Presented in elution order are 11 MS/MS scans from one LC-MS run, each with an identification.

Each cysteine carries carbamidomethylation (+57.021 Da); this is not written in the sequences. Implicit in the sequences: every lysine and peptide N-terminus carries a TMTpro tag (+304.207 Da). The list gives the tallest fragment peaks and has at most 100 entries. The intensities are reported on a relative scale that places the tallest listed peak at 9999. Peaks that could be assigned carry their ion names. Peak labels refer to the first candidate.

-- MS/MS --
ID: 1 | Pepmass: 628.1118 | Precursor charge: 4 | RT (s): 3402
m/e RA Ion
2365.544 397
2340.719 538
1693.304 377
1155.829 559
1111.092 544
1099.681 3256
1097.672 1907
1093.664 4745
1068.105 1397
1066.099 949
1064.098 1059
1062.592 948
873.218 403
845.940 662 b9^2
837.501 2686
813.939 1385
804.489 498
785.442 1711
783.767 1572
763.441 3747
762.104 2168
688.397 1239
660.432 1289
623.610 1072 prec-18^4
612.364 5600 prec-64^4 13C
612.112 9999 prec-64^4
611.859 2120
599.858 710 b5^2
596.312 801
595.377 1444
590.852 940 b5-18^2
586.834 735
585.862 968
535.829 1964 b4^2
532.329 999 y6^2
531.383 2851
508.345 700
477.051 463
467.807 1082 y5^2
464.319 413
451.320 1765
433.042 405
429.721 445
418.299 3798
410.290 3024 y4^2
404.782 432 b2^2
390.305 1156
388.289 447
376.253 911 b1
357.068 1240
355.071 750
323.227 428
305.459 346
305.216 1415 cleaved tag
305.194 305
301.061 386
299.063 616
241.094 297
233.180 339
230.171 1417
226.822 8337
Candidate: AKFDQM[+15.9949]TEDLVKR (confidence 90%)

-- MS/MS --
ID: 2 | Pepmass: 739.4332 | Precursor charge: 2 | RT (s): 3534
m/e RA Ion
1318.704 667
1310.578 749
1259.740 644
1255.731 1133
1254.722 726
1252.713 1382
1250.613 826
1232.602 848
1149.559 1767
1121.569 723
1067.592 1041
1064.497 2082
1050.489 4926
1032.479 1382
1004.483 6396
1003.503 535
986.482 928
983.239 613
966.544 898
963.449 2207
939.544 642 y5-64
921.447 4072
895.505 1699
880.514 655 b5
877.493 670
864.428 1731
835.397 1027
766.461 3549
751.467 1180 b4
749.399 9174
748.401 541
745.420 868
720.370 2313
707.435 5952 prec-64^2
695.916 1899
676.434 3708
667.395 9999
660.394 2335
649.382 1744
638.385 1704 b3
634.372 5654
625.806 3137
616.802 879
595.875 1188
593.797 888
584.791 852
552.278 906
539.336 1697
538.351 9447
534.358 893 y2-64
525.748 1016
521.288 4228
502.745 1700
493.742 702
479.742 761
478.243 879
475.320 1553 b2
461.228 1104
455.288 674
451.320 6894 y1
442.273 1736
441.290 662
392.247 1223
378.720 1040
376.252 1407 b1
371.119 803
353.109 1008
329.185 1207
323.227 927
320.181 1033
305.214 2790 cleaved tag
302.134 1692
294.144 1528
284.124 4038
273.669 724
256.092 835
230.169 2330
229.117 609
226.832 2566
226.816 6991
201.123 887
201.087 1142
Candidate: AVYLEM[+15.9949]K (confidence 90%)

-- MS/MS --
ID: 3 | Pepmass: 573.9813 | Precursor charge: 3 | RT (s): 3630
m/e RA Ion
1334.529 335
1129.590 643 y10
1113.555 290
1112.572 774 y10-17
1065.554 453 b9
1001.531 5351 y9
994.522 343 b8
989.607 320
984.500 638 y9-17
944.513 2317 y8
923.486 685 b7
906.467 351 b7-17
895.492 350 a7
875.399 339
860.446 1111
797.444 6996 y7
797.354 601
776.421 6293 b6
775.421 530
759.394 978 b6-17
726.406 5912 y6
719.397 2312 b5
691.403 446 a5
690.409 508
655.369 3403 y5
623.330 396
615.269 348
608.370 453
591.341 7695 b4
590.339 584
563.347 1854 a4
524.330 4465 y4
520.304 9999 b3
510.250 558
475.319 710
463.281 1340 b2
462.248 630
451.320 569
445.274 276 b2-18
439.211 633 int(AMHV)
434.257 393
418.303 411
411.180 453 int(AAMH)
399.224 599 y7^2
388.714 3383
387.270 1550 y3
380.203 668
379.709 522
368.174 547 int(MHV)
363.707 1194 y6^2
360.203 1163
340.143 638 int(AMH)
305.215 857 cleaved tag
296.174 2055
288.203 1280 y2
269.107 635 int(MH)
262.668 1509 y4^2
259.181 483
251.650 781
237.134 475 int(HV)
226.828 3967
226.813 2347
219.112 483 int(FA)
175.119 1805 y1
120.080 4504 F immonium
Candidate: GTGAQGFAAMHVLR (confidence 99%)

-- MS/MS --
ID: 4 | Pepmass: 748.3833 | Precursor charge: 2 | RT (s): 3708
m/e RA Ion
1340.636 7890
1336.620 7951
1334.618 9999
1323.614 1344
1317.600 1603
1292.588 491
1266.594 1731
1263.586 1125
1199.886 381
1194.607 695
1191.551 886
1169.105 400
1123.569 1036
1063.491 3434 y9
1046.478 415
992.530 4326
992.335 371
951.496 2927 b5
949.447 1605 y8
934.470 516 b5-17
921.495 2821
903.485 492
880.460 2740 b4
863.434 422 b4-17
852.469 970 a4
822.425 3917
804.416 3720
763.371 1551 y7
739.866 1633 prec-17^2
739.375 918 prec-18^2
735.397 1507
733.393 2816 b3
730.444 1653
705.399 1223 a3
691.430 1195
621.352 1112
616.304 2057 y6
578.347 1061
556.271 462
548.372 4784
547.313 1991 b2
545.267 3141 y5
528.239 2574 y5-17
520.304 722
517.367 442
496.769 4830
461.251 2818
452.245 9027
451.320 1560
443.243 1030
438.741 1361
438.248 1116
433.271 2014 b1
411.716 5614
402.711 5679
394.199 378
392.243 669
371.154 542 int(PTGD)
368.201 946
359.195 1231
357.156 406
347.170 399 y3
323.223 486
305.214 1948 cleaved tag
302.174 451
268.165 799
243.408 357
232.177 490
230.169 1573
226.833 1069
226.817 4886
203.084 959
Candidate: QNWFAPTGDR (confidence 99%)

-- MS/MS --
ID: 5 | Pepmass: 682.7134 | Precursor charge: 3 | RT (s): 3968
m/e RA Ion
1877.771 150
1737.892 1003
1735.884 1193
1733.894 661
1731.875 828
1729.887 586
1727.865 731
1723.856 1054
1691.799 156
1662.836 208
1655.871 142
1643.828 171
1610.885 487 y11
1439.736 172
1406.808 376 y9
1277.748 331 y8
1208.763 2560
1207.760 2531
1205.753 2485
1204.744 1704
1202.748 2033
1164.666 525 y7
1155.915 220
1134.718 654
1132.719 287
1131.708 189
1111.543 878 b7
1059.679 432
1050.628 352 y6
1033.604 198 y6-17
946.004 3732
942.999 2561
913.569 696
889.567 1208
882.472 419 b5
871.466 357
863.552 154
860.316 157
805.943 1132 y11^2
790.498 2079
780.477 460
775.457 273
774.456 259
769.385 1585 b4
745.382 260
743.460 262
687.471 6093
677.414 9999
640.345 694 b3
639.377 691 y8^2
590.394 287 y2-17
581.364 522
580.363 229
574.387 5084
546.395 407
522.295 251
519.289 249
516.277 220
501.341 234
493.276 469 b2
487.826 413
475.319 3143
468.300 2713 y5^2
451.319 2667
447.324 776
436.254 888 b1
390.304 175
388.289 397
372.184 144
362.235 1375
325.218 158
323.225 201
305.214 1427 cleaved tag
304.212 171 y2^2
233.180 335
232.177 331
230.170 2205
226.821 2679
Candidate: MGFEINDTNLKR (confidence 90%)
Looks chimeric with: GIVLPEK, 2+, precursor 682.44. Ions: 451.319 (y1), 475.319 (b2), 574.387 (b3), 580.363 (y2), 677.414 (y3), 687.471 (b4), 790.498 (y4), 889.567 (y5), 913.569 (b6)

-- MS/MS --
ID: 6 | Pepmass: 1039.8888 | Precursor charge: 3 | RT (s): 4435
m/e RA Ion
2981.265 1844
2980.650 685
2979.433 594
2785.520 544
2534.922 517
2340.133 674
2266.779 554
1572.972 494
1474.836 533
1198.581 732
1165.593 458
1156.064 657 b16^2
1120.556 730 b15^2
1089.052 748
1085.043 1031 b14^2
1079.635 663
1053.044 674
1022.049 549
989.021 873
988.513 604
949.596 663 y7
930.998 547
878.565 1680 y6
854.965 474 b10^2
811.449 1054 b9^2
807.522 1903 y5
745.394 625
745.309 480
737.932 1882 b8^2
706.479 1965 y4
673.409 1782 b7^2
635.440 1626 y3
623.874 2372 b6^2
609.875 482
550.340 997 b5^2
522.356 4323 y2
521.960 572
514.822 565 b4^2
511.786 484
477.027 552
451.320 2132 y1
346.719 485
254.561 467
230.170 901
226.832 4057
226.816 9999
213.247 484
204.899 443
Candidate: SKGFAFVEM[+15.9949]STDDEAATAIAK (confidence 99%)

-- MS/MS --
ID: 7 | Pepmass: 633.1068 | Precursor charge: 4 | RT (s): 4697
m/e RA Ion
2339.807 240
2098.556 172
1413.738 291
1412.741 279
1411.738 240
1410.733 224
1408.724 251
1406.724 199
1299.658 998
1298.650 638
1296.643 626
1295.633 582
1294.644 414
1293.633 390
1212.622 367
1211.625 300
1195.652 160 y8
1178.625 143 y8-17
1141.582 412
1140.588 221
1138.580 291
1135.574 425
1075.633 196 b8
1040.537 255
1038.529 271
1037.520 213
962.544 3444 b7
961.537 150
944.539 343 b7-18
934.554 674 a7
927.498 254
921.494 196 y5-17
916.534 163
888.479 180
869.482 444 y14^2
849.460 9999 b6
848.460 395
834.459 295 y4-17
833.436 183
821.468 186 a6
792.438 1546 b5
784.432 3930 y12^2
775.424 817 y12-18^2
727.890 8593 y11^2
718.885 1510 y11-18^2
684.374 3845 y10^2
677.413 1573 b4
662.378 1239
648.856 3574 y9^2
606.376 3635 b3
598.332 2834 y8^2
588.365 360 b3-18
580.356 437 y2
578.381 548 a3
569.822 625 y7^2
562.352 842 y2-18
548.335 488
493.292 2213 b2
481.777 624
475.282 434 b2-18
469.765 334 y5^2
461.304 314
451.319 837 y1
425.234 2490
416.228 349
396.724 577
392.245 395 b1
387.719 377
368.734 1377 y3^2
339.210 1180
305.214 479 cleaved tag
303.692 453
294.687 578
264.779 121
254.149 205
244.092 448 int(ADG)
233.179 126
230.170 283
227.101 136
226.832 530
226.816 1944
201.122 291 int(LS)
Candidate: STLADGLLSATGSLSDREK (confidence 99%)

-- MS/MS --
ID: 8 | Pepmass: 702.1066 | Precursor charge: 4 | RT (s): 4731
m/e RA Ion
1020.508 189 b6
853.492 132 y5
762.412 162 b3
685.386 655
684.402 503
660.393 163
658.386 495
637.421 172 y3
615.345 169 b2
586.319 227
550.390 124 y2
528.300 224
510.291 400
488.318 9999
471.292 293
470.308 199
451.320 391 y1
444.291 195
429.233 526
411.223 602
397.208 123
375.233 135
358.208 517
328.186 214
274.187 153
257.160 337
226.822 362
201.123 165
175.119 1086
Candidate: YFFNSGISSSDGDSLASESVK (confidence 90%)

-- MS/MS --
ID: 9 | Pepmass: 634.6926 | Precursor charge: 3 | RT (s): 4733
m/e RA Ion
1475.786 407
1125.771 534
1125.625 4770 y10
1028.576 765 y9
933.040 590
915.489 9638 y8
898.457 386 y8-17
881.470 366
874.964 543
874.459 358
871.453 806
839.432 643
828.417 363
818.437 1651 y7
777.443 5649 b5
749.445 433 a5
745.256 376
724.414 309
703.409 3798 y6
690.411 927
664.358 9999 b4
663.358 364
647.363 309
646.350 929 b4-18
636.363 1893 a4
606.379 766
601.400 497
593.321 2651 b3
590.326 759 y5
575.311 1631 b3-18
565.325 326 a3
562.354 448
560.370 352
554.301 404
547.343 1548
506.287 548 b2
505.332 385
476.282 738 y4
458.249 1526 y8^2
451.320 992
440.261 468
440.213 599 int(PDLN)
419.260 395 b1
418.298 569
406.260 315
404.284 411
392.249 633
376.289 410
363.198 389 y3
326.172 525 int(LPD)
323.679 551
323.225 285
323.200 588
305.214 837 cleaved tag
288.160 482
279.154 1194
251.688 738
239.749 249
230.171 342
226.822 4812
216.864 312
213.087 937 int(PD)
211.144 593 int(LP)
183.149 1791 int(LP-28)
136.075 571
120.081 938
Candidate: NSSALPLPDLNITSR (confidence 99%)

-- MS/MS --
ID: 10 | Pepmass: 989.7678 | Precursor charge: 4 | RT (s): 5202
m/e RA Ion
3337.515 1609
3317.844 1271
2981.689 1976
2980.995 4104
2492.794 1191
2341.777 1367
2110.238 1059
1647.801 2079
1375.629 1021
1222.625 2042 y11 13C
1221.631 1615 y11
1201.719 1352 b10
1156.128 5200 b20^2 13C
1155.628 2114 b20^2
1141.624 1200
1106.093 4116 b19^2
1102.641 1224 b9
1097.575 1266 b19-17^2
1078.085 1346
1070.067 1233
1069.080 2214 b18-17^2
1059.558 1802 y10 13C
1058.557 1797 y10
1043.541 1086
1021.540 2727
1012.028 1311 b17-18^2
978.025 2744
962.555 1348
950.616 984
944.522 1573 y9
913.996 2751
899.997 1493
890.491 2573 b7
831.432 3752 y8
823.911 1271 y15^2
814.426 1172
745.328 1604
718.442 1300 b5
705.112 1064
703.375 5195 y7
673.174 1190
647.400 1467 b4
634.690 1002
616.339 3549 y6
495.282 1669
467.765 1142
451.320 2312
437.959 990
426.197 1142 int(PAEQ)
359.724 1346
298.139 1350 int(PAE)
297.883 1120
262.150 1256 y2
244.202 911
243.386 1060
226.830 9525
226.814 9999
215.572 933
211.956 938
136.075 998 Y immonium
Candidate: GATLADGVLVINEHMQSLGVPAEQYNLQSPSGLSR (confidence 90%)

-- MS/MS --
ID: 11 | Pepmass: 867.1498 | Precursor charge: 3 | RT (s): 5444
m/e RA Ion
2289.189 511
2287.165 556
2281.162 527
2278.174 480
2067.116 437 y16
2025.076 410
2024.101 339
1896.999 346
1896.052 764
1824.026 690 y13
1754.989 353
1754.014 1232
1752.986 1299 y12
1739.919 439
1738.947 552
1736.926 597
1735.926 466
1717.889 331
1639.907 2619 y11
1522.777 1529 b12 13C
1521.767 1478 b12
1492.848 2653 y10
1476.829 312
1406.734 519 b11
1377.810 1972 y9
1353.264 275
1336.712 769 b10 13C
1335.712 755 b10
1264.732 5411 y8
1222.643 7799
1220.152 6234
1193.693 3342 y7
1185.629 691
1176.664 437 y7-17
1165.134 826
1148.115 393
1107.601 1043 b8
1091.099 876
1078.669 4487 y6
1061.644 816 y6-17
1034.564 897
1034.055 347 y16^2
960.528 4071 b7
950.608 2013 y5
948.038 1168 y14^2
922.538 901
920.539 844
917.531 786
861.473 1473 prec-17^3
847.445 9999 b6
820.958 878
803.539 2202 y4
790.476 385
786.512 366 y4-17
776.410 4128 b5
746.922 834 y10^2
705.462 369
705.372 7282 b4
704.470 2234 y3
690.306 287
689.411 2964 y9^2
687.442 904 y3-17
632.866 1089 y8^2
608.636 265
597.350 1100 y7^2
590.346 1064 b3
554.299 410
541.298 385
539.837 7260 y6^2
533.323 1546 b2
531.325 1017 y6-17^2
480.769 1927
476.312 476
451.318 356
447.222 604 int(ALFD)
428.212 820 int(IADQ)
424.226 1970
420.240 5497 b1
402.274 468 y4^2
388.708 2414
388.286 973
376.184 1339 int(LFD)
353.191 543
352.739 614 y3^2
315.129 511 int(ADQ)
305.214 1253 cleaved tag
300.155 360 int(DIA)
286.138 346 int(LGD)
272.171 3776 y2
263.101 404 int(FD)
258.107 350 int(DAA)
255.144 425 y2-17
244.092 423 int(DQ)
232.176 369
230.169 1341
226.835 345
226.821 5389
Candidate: DLGDAALFDIADQFVKPR (confidence 99%)

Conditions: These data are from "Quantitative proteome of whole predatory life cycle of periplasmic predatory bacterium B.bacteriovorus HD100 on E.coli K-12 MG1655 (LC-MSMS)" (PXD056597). Species of origin: Bdellovibrio bacteriovorus HD100. Conditions of this sample: strain: HD100 and K-12 MG1655; material: cell pellet; genotype: wild type; medium: Ca/HEPES buffer. Protease for the digest: trypsin. Acquisition was done on Orbitrap Fusion Lumos.